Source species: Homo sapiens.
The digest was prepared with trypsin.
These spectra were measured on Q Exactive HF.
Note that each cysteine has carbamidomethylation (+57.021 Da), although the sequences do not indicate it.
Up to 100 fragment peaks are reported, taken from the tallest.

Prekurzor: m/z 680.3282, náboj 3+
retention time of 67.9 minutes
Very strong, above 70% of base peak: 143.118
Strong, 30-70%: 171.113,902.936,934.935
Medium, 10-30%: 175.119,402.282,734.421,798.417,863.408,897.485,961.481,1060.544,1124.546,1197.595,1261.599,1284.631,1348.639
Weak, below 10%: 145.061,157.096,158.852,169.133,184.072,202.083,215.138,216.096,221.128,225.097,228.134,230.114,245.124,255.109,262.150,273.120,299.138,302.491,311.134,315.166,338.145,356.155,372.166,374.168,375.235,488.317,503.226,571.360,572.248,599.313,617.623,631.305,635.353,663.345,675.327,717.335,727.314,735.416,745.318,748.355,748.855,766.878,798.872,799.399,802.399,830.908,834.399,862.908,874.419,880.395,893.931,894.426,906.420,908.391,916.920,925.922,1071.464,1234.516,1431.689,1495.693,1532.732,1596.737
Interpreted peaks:
y1 +R 175.12
y2 +S 262.15
y3 +L 375.24
y4 +I 488.32
y5 +M[Oxidation] 635.35
y6 +Y 798.42
y7 +Y 961.48
y8 +Y 1124.55
y9 +H 1261.60
y9++ 631.31
y10 +S 1348.64
y11 +F 1495.69
y11++ 748.36
y12 +T 1596.74
y12++ 798.87
y13++ +A 834.40
y14++ +G 862.91
y15++ +S 906.42
y16++ +G 934.94
b2 +AV 171.11
b3 +G 228.13
b4 +S 315.17
y2-NH3 245.12
y6-CH4SO 734.42
y7-CH4SO 897.49
y8-CH4SO 1060.54
y10-CH4SO 1284.63
y12-CH4SO++ 766.88
y13-CH4SO++ 802.40
y14-CH4SO++ 830.91
y15-CH4SO++ 874.42
y16-CH4SO++ 902.94
y16-H2O++ 925.92
a2 143.12
int GS 145.06
int VG 157.10
int GSG-H2O 184.07
int GSG 202.08
int SGA 216.10
int SH 225.10
int GAT 230.11
int GSGA 273.12
int FSH 372.17
y11++ isotope 748.86
y14++ isotope 863.41
Leading candidate: AVGSGATFSHYYYM[Oxidation]ILSR [99%]
Modified residues: oxidation on M14
Precursor mass error: +0.5 ppm
Share of listed intensity explained: 78%
Bonds covered: 16 of 17
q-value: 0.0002
Neutral mass: 2037.963 Da